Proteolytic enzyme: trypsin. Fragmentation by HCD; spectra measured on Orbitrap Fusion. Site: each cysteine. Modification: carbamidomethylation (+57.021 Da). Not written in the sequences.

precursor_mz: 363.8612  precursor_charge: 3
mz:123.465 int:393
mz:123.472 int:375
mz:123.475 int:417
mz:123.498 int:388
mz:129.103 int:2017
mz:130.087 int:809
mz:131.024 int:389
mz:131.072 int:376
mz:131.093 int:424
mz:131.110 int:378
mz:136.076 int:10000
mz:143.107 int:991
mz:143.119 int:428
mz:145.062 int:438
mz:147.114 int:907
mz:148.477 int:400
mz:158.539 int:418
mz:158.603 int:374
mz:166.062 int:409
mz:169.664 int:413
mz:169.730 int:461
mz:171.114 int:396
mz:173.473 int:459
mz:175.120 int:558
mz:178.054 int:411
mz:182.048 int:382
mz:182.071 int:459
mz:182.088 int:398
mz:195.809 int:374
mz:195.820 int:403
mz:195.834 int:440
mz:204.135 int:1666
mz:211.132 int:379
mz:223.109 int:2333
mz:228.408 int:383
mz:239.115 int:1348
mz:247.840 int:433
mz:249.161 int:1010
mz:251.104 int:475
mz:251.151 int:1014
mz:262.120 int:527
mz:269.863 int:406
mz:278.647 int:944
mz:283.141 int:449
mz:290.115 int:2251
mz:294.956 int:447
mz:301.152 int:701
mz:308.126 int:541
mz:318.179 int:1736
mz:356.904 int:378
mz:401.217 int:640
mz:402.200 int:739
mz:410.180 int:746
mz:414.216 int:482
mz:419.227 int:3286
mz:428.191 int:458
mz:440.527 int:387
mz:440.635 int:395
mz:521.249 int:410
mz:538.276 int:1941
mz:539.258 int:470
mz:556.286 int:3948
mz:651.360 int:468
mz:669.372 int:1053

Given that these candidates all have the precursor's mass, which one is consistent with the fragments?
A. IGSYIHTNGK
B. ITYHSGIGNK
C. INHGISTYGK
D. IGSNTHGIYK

IGSYIHTNGK, choice A. Tally of matched b and y ions: 8 for A, 2 for B, 2 for C and 2 for D.

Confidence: high
Marked peaks: 129.103 (y1-H2O) | 130.087 (y1-NH3) | 136.076 (Y immonium) | 143.119 (a2) | 145.062 (int. GS) | 147.114 (y1) | 171.114 (b2) | 204.135 (y2) | 223.109 (int. SY-CO) | 239.115 (int. HT) | 251.104 (int. SY) | 251.151 (int. IH) | 278.647 (y5^2) | 290.115 (int. GSY-H2O) | 301.152 (y3-NH3) | 308.126 (int. GSY) | 318.179 (y3) | 401.217 (y4-H2O) | 402.200 (y4-NH3) | 410.180 (int. HTNG) | 414.216 (int. YIH) | 419.227 (y4) | 538.276 (y5-H2O) | 539.258 (y5-NH3) | 556.286 (y5) | 651.360 (y6-H2O) | 669.372 (y6)